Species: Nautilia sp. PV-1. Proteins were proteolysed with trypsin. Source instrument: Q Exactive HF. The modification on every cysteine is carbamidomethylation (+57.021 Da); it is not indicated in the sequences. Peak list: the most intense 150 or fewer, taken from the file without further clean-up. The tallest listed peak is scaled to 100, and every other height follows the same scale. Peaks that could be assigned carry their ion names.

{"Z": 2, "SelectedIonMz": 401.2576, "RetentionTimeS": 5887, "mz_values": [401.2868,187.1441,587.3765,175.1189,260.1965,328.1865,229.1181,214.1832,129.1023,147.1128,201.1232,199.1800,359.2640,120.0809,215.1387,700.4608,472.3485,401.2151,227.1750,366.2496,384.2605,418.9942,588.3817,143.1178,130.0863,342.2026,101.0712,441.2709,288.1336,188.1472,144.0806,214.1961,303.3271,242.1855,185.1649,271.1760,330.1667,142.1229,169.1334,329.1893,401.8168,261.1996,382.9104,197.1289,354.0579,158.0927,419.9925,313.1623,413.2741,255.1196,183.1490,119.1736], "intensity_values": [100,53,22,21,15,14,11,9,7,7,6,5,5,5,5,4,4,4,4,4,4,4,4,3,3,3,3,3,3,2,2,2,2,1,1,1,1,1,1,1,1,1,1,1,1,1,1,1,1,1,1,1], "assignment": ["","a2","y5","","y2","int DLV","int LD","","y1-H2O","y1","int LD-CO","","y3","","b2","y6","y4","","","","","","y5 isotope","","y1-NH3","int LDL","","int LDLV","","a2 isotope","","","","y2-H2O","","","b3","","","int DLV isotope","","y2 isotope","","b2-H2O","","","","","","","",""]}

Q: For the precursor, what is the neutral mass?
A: Applying (m/z − 1.00728) × 2 yields 800.501 Da.

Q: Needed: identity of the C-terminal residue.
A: Lysine (K)

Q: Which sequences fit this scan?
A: TLDLVLK
Certainty: 0.99
Lower-ranked matches: none found

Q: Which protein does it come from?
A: Coproporphyrinogen-III oxidase (hemN, B9L8M4, Nautilia profundicola), residues 222 to 228.

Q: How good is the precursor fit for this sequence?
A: We calculate m/z 401.2577, so the error is -0.1 ppm.